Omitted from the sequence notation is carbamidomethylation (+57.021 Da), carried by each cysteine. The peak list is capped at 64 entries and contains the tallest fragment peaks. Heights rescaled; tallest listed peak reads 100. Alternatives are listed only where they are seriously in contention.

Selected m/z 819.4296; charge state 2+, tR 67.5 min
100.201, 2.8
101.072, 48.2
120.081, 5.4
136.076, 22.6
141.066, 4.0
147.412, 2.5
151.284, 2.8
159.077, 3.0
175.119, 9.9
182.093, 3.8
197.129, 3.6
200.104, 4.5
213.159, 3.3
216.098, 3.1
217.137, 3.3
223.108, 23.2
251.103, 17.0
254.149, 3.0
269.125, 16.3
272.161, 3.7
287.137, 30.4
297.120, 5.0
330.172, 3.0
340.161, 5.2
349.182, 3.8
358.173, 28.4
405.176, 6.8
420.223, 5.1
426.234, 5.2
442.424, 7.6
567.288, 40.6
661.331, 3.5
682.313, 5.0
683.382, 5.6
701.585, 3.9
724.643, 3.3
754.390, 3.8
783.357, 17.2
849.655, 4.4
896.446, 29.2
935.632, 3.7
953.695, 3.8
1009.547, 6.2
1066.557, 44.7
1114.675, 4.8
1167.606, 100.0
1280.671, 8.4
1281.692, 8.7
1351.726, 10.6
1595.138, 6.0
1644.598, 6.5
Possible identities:
- ASQAITGLLTDFASSR (99%)
Modified residues: none | Intensity explained: 72% | Bonds covered: 13 of 15 | Neutral mass: 1636.845 Da | Order taken from the database: A1-S2
Assigned peaks:
1167.606 y11
101.072 Q immonium
1066.557 y10
567.288 y5
287.137 b3
896.446 y8
358.173 b4
783.357 y7
269.125 b3-H2O
1351.726 y13
175.119 y1
1280.671 y12
1009.547 y9
120.081 F immonium
340.161 b4-H2O
420.223 y4
682.313 y6
200.104 int(QA)
141.066 b2-H2O
349.182 y3
272.161 int(ITG)
216.098 int(SQ)
254.149 int(ITG-H2O)
159.077 b2

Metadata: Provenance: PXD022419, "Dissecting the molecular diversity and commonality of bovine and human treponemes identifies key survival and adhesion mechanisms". Sample conditions: material: cell pellet. Proteins were digested with trypsin. Instrument of acquisition: Q Exactive.